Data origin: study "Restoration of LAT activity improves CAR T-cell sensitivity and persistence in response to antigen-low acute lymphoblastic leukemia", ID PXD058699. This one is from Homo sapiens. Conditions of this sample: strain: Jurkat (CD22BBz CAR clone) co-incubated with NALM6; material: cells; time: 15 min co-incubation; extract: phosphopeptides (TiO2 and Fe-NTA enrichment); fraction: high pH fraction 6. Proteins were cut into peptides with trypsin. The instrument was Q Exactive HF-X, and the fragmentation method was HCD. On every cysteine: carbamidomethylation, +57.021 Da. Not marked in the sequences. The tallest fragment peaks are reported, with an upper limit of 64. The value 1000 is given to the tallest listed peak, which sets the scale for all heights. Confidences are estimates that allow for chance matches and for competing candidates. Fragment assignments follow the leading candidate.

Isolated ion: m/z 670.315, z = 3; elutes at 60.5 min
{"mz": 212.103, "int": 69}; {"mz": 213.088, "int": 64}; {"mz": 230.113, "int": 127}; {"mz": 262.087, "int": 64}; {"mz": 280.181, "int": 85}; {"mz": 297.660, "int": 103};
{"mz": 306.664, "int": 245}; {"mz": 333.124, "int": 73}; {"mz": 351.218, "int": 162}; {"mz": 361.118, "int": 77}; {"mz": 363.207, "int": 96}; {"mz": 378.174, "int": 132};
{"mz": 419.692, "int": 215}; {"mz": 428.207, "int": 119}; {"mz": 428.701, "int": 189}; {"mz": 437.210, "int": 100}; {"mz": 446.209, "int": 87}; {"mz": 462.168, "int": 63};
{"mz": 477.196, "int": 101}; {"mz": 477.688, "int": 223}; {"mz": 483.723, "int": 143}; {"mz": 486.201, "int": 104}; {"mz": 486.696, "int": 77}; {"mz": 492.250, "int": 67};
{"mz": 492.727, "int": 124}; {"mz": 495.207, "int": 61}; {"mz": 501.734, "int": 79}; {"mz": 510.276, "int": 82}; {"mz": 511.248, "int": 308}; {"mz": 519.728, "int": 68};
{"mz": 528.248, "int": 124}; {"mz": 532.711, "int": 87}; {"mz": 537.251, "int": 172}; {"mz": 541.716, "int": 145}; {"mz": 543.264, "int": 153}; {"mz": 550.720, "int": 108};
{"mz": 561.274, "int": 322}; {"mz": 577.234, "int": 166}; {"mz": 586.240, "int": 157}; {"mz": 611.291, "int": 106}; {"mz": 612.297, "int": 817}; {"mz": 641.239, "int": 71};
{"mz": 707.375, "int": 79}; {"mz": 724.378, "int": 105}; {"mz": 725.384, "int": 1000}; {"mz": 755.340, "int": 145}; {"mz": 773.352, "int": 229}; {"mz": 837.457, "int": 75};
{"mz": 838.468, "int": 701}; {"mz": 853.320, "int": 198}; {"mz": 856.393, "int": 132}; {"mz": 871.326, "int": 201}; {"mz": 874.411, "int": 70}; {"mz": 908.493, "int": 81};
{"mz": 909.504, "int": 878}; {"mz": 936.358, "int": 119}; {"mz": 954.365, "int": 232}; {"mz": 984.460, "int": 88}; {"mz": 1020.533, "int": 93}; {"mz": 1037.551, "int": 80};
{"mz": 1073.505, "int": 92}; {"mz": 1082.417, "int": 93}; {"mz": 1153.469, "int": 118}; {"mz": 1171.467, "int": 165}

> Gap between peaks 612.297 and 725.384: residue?
Gap of 113.087 observed, consistent with residue mass 113.084 for leucine or isoleucine (L/I).

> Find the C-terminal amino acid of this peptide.
Lysine (K)

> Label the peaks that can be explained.
y2 +EK[Label:2H(4)] at 280.181, y3 +A at 351.218, y4 +C at 511.248, y5 +T at 612.297, y6 +L at 725.384, y7 +L at 838.468, y8 +A at 909.504, y9 +Q at 1037.551, b3 +EAR[Label:13C(6)] at 363.207, b4 +E at 492.250, b7 +S[Phospho]PD at 871.326, b8++ +T at 486.696, b9++ +Q at 550.720, b10 +A at 1171.467, b10++ at 586.240, y6-H2O at 707.375, y9-NH3 at 1020.533, y9-H2O++ at 510.276, b5-H3PO4 at 561.274, b5-H2O at 641.239, b7-H3PO4 at 773.352, b7-H2O at 853.320, b8-H3PO4 at 874.411, b8-H2O at 954.365, b8-H2O++ at 477.688, b9-H2O at 1082.417, b9-H3PO4++ at 501.734, b9-H2O++ at 541.716, b10-H3PO4 at 1073.505, b10-H2O at 1153.469, b10-H3PO4++ at 537.251, b10-H2O++ at 577.234, b15-H2O++ at 856.393, int. TQ-H2O at 212.103, int. PD at 213.088, int. TQ at 230.113, int. TC at 262.087, int. TCA at 333.124, int. CAE at 361.118, int. LTCA at 446.209, int. TCAE at 462.168

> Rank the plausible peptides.
EAR[Label:13C(6)]ES[Phospho]PDTQALLTCAEK[Label:2H(4)] [confident, 99%]

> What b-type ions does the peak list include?
b3, b4, b7, b8, b9 and b10.

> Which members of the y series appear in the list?
y2, y3, y4, y5, y6, y7, y8 and y9.

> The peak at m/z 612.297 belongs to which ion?
It is y5 at m/z 612.297: the last 5 residues (TCAEK), charge 1+.

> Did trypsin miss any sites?
None.